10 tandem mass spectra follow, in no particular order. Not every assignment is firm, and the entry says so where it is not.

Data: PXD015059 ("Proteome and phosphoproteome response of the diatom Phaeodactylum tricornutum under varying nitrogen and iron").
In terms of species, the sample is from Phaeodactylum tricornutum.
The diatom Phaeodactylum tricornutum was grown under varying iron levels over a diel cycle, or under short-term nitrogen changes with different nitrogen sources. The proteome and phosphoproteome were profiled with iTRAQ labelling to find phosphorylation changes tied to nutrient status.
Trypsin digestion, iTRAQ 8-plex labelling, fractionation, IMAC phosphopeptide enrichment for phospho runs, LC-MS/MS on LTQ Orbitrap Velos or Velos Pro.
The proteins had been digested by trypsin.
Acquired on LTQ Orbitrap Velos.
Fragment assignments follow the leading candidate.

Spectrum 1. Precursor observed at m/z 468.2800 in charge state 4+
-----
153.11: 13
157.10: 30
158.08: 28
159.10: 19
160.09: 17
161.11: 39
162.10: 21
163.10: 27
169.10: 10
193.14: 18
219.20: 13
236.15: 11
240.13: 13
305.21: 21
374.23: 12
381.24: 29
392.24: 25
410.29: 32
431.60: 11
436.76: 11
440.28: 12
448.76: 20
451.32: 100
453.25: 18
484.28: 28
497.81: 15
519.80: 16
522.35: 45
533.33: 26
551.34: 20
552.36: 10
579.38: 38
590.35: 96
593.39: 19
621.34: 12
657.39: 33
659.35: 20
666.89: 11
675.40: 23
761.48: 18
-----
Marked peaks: y1 at 451.32, y2 at 522.35, y3 at 593.39, y5 at 761.48, y5^2 at 381.24, b1 at 392.24, b4 at 657.39, internal-APA at 240.13, internal-PAAAAA at 453.25, intact tag at 305.21
Leading candidate: (+304.21)-SPPAPAAAAAPAAAK(+304.21)
Confidence: 0.90
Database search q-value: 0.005
Peptide ends: one end was not made by the enzyme
Order not shown by the fragments: P2-A4, P5-A10, P11-A12

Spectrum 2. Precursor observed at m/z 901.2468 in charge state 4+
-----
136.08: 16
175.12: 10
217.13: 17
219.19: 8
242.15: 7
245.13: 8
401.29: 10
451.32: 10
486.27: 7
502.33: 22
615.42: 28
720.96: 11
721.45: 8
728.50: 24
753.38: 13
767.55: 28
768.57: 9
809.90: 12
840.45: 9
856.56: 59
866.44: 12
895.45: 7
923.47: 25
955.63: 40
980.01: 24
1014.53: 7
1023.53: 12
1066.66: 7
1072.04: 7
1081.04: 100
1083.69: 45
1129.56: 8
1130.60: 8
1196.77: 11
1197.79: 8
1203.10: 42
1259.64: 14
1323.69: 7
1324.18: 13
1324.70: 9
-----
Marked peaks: y1 at 175.12, y3 at 401.29, y4 at 502.33, y5 at 615.42, y6 at 728.50, y7 at 856.56, y8 at 955.63, y9 at 1083.69, y10 at 1196.77, b12^2 at 809.90, b13^2 at 866.44, b15^2 at 923.47, b16^2 at 980.01, b17^2 at 1023.53, b18^2 at 1081.04, b19^2 at 1129.56, b20^2 at 1203.10, b21^2 at 1259.64, y9-17 at 1066.66, b17-18^2 at 1014.53, b18-18^2 at 1072.04, internal-PF-28 at 217.13, internal-LQ at 242.15, internal-PF at 245.13, internal-PFLQ at 486.27, imm. Y at 136.08
Leading candidate: (+304.21)-NLLSTGYSPEHDIGGISDPFLQVQLLTLLR at M+1
Confidence: 0.99
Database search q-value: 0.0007
Order not shown by the fragments: N1-D12

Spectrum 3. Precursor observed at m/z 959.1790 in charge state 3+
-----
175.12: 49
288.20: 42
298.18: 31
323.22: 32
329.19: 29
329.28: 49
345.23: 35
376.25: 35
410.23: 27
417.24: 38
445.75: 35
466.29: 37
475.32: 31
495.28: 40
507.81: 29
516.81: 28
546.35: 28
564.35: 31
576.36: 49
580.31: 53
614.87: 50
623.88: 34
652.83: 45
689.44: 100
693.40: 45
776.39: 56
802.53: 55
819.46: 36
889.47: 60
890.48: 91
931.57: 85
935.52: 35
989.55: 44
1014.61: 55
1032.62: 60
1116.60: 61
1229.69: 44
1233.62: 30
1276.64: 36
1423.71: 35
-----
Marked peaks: y1 at 175.12, y2 at 288.20, y3 at 417.24, y4 at 580.31, y5 at 693.40, y7 at 935.52, b1 at 376.25, b3 at 576.36, b4 at 689.44, b5 at 802.53, b6 at 931.57, b7 at 1032.62, y10-64 at 1276.64, y11-64 at 1423.71, b7-18 at 1014.61
Leading candidate: (+304.21)-ATVLLETITAAFEM(+15.99)EEILYELR
Confidence: 0.99
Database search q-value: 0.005
Order not shown by the fragments: T2-V3, I8-E15, E16-I17

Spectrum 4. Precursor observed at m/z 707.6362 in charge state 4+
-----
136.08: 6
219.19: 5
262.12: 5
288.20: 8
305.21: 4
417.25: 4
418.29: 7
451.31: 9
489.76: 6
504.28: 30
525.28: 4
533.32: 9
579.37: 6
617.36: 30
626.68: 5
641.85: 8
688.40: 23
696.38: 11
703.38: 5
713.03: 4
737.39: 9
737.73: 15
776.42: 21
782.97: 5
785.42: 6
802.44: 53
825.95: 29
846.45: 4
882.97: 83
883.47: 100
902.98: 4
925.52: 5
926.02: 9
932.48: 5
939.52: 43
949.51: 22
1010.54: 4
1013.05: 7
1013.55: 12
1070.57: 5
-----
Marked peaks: y2 at 288.20, y3 at 417.25, y4 at 504.28, y5 at 617.36, y6 at 688.40, y7 at 802.44, y8 at 949.51, b1 at 418.29, b2 at 533.32, b3 at 696.38, b8^2 at 641.85, b11^2 at 776.42, b12^2 at 825.95, b13^2 at 882.97, b14^2 at 939.52, b15^2 at 1013.05, y7-17 at 785.42, y8-17 at 932.48, internal-FN at 262.12, imm. Y at 136.08, intact tag at 305.21, b13^2 M+1 at 883.47, b15^2 M+1 at 1013.55
Leading candidate: (+304.21)-IDYLETSRPTAVNLFNALSELR at M+1
Confidence: 0.98
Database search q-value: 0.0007
Order not shown by the fragments: L4-R8, P9-A11, L21-R22

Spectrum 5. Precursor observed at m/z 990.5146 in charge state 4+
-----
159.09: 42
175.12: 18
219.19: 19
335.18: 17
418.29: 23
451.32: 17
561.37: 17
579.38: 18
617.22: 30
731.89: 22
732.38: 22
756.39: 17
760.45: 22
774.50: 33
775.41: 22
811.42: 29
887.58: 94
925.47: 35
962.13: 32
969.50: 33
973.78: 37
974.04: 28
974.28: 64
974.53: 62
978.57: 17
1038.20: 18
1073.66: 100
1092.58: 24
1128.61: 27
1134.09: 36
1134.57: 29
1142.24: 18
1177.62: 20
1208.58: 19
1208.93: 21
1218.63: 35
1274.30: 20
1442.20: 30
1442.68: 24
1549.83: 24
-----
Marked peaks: y1 at 175.12, y7 at 811.42, y8 at 925.47, y13^2 at 731.89, y14 at 1549.83, y14^2 at 775.41, y21^2 at 1134.09, y21^3 at 756.39, y26^2 at 1442.20, b5 at 774.50, b6 at 887.58, b7 at 1073.66, imm. W at 159.09
Leading candidate: (+304.21)-GVLSILWPQEDM(+15.99)PFSESGISPDVIINPHAFPSR at M+3
Confidence: 0.80
Competing matches: another sequence or form 0.20

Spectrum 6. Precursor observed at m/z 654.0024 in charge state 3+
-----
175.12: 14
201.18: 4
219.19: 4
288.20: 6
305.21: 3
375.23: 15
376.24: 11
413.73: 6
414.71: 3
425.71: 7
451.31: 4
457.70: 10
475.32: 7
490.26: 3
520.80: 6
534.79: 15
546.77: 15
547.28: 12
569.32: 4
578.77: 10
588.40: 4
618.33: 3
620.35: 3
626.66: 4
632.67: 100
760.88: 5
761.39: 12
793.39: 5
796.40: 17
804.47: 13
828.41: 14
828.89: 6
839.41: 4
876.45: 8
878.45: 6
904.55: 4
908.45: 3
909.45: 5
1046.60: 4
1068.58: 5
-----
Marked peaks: y1 at 175.12, y2 at 288.20, y3 at 375.23, y4 at 490.26, y10^2 at 578.77, b1 at 376.24, b2 at 475.32, b3 at 588.40, b5 at 804.47, b7 at 1068.58, y10-64^2 at 546.77, prec-64^3 at 632.67, intact tag at 305.21
Leading candidate: (+304.21)-AVLTDLEPGTM(+15.99)DSIR with a sodium ion in place of a proton (+21.982 Da); the site is not settled
Confidence: 0.50
Competing matches: (+304.21)-AVLTDLEP(+15.99)GTMDSIR plus a sodium ion in place of a proton (+21.982 Da), site not determined 0.35

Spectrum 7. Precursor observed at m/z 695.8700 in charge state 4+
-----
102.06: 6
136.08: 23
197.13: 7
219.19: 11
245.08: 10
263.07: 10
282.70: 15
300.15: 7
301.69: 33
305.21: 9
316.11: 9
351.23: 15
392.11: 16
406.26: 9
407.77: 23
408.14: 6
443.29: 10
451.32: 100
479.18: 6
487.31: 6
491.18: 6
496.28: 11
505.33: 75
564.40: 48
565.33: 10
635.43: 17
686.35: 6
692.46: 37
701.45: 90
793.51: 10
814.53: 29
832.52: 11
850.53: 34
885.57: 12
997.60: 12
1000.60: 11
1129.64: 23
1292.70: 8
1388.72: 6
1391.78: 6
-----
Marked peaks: y1 at 451.32, y2 at 564.40, y2^2 at 282.70, y3 at 635.43, y4 at 692.46, y5 at 793.51, y6 at 850.53, y7 at 997.60, y10 at 1388.72, b1 at 406.26, b2 at 505.33, b4 at 701.45, b5 at 814.53, b6 at 885.57, b7 at 1000.60, b8 at 1129.64, b9 at 1292.70, b10 at 1391.78, y6-18 at 832.52, b2-18 at 487.31, internal-VP at 197.13, internal-DE at 245.08, internal-DM(+15.99) at 263.07, internal-IAD at 300.15, internal-ADE at 316.11, internal-DM(+15.99)E at 392.11, internal-DEY at 408.14, internal-ADEY at 479.18, internal-VDM(+15.99)E at 491.18, internal-PVIAD at 496.28, imm. E at 102.06, imm. Y at 136.08, intact tag at 305.21
Leading candidate: (+304.21)-TVPVIADEYVDM(+15.99)EFGTGALK(+304.21) at M+1
Confidence: 0.99
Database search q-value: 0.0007
Order not shown by the fragments: P3-V4, D11-E13

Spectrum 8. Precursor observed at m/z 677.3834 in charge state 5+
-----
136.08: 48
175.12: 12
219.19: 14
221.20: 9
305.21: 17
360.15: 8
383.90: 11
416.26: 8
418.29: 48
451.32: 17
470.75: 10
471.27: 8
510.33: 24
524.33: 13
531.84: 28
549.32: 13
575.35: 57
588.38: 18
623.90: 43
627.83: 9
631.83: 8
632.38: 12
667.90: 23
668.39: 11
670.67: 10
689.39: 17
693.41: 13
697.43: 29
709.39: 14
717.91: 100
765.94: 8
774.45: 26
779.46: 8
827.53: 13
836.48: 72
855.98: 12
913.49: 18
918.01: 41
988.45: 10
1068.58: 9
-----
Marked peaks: y1 at 175.12, y5 at 549.32, y8^2 at 575.35, y8^3 at 383.90, y9^2 at 632.38, y10^2 at 689.39, y11^2 at 717.91, y12^2 at 774.45, y13^2 at 855.98, y14^2 at 913.49, b1 at 418.29, b4^2 at 531.84, b5^2 at 588.38, b6^2 at 623.90, b7^2 at 697.43, b9^2 at 836.48, b10^2 at 918.01, y11-17^2 at 709.39, y12-17^2 at 765.94, imm. Y at 136.08
Leading candidate: (+304.21)-IPDK(+304.21)LAFYDYIGNNPAK(+304.21)GGLFR at M+1
Confidence: 0.99
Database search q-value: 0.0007
Order not shown by the fragments: P2-K4, P15-K17, G18-F21

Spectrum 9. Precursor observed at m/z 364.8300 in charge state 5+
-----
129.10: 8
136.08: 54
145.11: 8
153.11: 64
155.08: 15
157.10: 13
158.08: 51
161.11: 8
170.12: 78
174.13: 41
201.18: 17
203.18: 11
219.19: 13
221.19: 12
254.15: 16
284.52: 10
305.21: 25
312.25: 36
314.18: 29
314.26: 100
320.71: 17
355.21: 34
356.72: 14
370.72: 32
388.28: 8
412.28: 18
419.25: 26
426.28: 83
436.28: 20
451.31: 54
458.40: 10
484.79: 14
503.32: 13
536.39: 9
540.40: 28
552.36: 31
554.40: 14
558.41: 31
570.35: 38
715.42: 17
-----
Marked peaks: y1 at 451.31, y2 at 552.36, y3 at 715.42, y6^2 at 484.79, b1 at 419.25, b2^2 at 426.28, b4^2 at 503.32, internal-PGV at 254.15, imm. Y at 136.08, intact tag at 305.21
Leading candidate: (+304.21)-NK(+304.21)PGVYTK(+304.21) at M+1
Confidence: 0.99
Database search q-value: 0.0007
Order not shown by the fragments: P3-G4

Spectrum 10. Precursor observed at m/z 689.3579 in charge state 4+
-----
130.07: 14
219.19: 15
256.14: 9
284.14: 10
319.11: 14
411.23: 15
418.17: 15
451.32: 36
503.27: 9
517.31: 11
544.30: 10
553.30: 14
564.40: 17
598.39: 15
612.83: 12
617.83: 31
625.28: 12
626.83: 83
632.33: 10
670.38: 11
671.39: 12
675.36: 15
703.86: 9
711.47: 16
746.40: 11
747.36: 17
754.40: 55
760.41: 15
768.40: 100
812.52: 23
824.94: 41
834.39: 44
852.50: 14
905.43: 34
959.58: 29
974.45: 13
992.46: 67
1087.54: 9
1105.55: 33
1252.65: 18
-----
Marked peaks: y4 at 517.31, y5 at 632.33, y6 at 747.36, y7 at 834.39, y8 at 905.43, y9 at 992.46, y10 at 1105.55, b7^2 at 553.30, b8 at 1252.65, b8^2 at 626.83, b9^2 at 675.36, b10^2 at 768.40, b11^2 at 824.94, y9-18 at 974.45, y10-18 at 1087.54, b7-18^2 at 544.30, b8-18^2 at 617.83, internal-PW-28 at 256.14, internal-PW at 284.14
Leading candidate: (+304.21)-TVQFHSTFPWILSASDDQTLR at M+1
Confidence: 0.99
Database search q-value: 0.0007
Order not shown by the fragments: T1-T7, Q18-R21